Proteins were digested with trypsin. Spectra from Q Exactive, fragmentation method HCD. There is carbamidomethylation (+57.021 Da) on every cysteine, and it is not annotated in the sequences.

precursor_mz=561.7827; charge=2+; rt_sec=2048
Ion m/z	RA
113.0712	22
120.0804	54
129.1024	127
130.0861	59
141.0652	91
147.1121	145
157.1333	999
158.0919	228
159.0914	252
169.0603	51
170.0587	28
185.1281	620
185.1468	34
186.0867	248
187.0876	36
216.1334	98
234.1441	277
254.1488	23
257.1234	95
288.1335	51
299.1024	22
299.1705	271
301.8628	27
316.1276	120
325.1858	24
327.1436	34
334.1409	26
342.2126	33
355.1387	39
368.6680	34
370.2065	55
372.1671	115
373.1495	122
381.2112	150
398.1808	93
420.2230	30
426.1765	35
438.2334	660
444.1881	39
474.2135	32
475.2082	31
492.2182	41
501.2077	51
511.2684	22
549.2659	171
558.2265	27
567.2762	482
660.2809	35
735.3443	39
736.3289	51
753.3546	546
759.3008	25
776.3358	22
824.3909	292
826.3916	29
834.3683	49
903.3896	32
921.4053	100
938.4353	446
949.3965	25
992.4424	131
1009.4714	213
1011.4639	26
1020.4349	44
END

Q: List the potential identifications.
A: LANAWEGFSK
Estimated confidence: 99%

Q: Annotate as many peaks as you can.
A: 120.0804 -> immonium F, 129.1024 -> y1-H2O, 130.0861 -> y1-NH3, 147.1121 -> y1, 157.1333 -> a2, 158.0919 -> internal-AN-CO, 159.0914 -> immonium W, 185.1281 -> b2, 186.0867 -> internal-AN, 216.1334 -> y2-H2O, 234.1441 -> y2, 257.1234 -> internal-ANA, 288.1335 -> internal-WE-CO, 299.1705 -> b3, 316.1276 -> internal-WE, 334.1409 -> internal-EGF, 342.2126 -> a4, 355.1387 -> internal-WEG-H2O, 368.6680 -> y6-NH3(2+), 370.2065 -> b4, 372.1671 -> internal-NAW, 373.1495 -> internal-WEG, 381.2112 -> y3, 420.2230 -> y4-H2O, 438.2334 -> y4, 444.1881 -> internal-AWEG, 501.2077 -> internal-NAWE, 549.2659 -> y5-H2O, 567.2762 -> y5, 735.3443 -> y6-H2O, 736.3289 -> y6-NH3, 753.3546 -> y6, 824.3909 -> y7, 921.4053 -> y8-NH3, 938.4353 -> y8, 992.4424 -> y9-NH3, 1009.4714 -> y9

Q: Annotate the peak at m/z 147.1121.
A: You are looking at y1 at m/z 147.1121, which corresponds to the last residue (K), charge 1+.